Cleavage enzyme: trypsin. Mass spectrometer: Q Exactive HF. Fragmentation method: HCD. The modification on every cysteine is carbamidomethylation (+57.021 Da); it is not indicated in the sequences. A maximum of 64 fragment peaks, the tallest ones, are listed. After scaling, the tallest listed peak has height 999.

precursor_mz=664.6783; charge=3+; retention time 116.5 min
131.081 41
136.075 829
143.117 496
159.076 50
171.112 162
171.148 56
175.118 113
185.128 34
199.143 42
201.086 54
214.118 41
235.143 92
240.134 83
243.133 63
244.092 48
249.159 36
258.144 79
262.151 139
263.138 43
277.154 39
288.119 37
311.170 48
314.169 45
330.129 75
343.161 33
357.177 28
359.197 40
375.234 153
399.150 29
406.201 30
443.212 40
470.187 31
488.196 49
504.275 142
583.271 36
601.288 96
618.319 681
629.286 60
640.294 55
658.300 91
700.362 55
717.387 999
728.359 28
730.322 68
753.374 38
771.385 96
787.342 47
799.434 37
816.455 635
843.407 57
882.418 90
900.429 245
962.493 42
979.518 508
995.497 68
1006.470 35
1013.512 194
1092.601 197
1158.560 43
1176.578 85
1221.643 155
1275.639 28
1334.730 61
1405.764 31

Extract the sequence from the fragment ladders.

Precursor m/z 664.6783 at 3+ works out to 1991.013 Da neutral mass.

With water plus a proton (19.018) as the starting point, the y ladder from the C-terminus reads:
y1 175.118: +156.100 = R
y2 262.151: +87.033 = S
y3 375.234: +113.083 = L/I
y4 504.275: +129.041 = E
y5 618.319: +114.044 = N
y6 717.387: +99.068 = V
y7 816.455: +99.068 = V
y8 979.518: +163.063 = Y
y9 1092.601: +113.083 = L/I
y10 1221.643: +129.042 = E
y11 1334.730: +113.087 = L/I
y12 1405.764: +71.034 = A
Beyond the last y ion, up to the whole peptide (MH+): 586.26 = an unresolved gap

The b series goes from the N-terminus, and its starting value is a proton (1.007):
b2 171.112: +170.105 = possibly A + V, or G + L/I (order not shown)
b3 258.144: +87.032 = S
b ion 658.300: +400.156 = an unresolved gap
b ion 771.385: +113.085 = L/I
b ion 900.429: +129.044 = E
b ion 1013.512: +113.083 = L/I
b ion 1176.578: +163.066 = Y
b ion 1275.639: +99.061 = V

Joining the ladders at b 258.144 and y 1405.764: 329.12 = an unresolved gap

The steps fix <gap 170.105>S<gap 329.12>ALELYVVNELSR, where a mass stands for residues that they leave open. Each L may be isoleucine.

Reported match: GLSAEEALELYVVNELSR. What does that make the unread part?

Gap 170.105 -> GL (170.106)
Gap 329.12 -> AEE (329.122)
The whole peptide comes to 1991.021 Da, against 1991.013 measured.

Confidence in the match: near certain
Annotation: 175.118 [y_1], 262.151 [y_2], 375.234 [y_3], 504.275 [y_4], 618.319 [y_5], 717.387 [y_6], 359.197 [y_6++], 816.455 [y_7], 979.518 [y_8], 1092.601 [y_9], 1221.643 [y_10], 1334.730 [y_11], 1405.764 [y_12], 171.112 [b_2], 258.144 [b_3], 658.300 [b_7], 771.385 [b_8], 900.429 [b_9], 1013.512 [b_10], 1176.578 [b_11], 1275.639 [b_12], 601.288 [y_5-NH3], 700.362 [y_6-NH3], 799.434 [y_7-NH3], 962.493 [y_8-NH3], 240.134 [b_3-H2O], 311.170 [b_4-H2O], 640.294 [b_7-H2O], 753.374 [b_8-H2O], 882.418 [b_9-H2O], 995.497 [b_10-H2O], 1158.560 [b_11-H2O], 143.117 [a_2], 131.081 [internal SA-CO], 159.076 [internal SA], 171.148 [internal VV-CO], 185.128 [internal AL], 199.143 [internal VV], 201.086 [internal AE], 214.118 [internal VN], 235.143 [internal YV-CO], 243.133 [internal LE], 244.092 [internal NE], 249.159 [internal LY-CO], 263.138 [internal YV], 277.154 [internal LY], 288.119 [internal SAE], 314.169 [internal EAL], 330.129 [internal AEE], 343.161 [internal VNE], 357.177 [internal NEL], 443.212 [internal EEAL], 136.075 [imm. Y]